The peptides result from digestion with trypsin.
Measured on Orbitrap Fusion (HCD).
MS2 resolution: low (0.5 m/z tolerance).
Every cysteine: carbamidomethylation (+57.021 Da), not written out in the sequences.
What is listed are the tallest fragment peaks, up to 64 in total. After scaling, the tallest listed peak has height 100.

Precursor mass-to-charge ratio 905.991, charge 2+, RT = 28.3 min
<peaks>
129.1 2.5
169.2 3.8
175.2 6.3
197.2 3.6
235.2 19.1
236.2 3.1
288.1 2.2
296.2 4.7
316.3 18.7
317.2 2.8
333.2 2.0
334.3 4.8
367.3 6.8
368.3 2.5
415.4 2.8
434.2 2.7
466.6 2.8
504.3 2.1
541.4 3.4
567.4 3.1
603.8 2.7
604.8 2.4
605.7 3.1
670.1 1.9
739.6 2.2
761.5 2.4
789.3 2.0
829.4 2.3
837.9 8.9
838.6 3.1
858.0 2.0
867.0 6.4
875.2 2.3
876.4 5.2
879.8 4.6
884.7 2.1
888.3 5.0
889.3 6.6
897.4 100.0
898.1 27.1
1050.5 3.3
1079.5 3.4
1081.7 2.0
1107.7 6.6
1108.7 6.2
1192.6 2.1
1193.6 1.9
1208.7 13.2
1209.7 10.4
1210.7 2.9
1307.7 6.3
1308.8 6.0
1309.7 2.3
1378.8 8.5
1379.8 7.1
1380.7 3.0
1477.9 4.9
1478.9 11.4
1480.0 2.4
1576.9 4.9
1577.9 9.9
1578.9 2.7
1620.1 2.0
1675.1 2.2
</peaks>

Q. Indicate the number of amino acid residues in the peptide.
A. 19 residues.

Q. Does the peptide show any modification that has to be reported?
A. No, there is none to report.

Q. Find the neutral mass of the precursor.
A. Neutral mass = 2 × (m/z − 1.00728) = 1809.967 Da.

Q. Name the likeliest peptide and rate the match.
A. HPVVAVTGSSGAGTSTVKR
Confidence: firm

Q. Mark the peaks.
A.
| m/z | ion |
|---|---|
| 897.4 | p-H2O 2+ |
| 235.2 | b(2) |
| 316.3 | b(3)-H2O |
| 1208.7 | y(13) |
| 1209.7 | y(13) iso1 |
| 837.9 | y(18) 2+ |
| 1378.8 | y(15) |
| 1379.8 | y(15) iso1 |
| 1107.7 | y(12) |
| 175.2 | y(1) |
| 1307.7 | y(14) |
| 1308.8 | b(15) |
| 1477.9 | y(16) |
| 1576.9 | y(17) |
| 334.3 | b(3) |
| 1050.5 | y(11) |
| 415.4 | b(4)-H2O |
| 761.5 | b(8) |
| 1309.7 | b(15) iso1 |
| 739.6 | y(16) 2+ |
| 504.3 | b(5) |

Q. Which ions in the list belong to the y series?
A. y1, y11, y12, y13, y14, y15, y16, y17 and y18.